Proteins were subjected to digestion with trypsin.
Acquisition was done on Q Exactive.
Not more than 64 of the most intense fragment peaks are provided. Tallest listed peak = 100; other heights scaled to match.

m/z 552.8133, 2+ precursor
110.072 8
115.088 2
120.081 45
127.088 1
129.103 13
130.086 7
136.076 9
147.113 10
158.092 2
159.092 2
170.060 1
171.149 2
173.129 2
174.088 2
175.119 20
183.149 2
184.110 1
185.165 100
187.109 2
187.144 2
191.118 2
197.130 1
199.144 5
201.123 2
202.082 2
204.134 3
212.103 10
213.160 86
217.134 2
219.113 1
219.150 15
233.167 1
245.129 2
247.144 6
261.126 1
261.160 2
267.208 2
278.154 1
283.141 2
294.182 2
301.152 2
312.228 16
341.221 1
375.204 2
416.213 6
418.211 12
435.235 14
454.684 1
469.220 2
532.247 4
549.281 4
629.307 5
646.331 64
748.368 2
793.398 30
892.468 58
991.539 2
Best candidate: LVVFPNPYR
Probability correct: 0.99
PTMs: none
Molecular formula: C54H81N13O12
Theoretical neutral mass: 1103.6128 Da
Mass error: -0.6 ppm
Bond coverage: 7 of 8
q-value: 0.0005
Observed mass: 1103.612 Da
Assigned peaks: immonium F = 120.081 | immonium Y = 136.076 | y1-NH3+ = 158.092 | int. VV-CO = 171.149 | y1+ = 175.119 | int. PN-CO = 184.110 | a2+ = 185.165 | int. VV = 199.144 | int. PN = 212.103 | b2+ = 213.160 | int. FP-CO = 217.134 | int. VF-CO = 219.150 | int. FP = 245.129 | int. VF = 247.144 | int. PY = 261.126 | b3+ = 312.228 | y3-NH3+ = 418.211 | y3+ = 435.235 | y4-NH3+ = 532.247 | y4+ = 549.281 | y5-NH3+ = 629.307 | y5+ = 646.331 | y6+ = 793.398 | y7+ = 892.468 | y8+ = 991.539